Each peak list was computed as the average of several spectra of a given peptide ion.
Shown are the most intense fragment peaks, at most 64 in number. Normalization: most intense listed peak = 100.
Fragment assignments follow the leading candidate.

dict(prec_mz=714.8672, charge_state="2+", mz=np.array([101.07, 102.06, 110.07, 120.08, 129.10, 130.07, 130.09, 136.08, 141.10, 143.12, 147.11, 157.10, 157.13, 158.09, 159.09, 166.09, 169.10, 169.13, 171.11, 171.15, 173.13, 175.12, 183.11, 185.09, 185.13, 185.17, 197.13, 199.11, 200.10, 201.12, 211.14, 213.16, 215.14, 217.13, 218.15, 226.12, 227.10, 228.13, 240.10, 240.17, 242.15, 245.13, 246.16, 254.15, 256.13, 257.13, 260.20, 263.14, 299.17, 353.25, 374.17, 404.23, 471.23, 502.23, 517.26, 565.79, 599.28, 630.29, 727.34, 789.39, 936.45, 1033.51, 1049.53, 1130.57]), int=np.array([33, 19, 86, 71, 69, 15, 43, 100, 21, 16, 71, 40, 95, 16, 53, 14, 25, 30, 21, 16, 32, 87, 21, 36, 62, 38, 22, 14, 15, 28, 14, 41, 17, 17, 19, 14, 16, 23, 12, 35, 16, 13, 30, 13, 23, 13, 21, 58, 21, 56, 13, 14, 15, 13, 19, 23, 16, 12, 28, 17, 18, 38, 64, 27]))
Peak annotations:
- 147.11: y1 +K
- 218.15: y2 +A
- 404.23: y3 +W
- 789.39: y6 +EQQ
- 936.45: y7 +F
- 1033.51: y8 +P
- 517.26: y8 2+
- 1130.57: y9 +P
- 565.79: y9 2+
- 185.13: b2 +AL
- 299.17: b3 +N
- 129.10: y1-H2O
- 130.09: y1-NH3
- 201.12: y2-NH3
- 157.13: a2
- 374.17: int PFE
- 471.23: int PPFE
- 502.23: int PFEQ
- 599.28: int PPFEQ
- 630.29: int PFEQQ
- 727.34: int PPFEQQ
- 101.07: imm(Q)
- 102.06: imm(E)
- 120.08: imm(F)
- 159.09: imm(W)
Shortlist:
1) ALNPPFEQQWAK (99%)
Intensity explained: 42% | Bond coverage: 8 of 11 | Protein: Thiosulfate-binding protein (cysP, P16700) | Position in protein: 42-53 | Species: Escherichia coli | Residues whose order the peaks leave open: A1-L2, E7-Q9

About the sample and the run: Species sampled: Escherichia coli. Precursor fragmentation: HCD.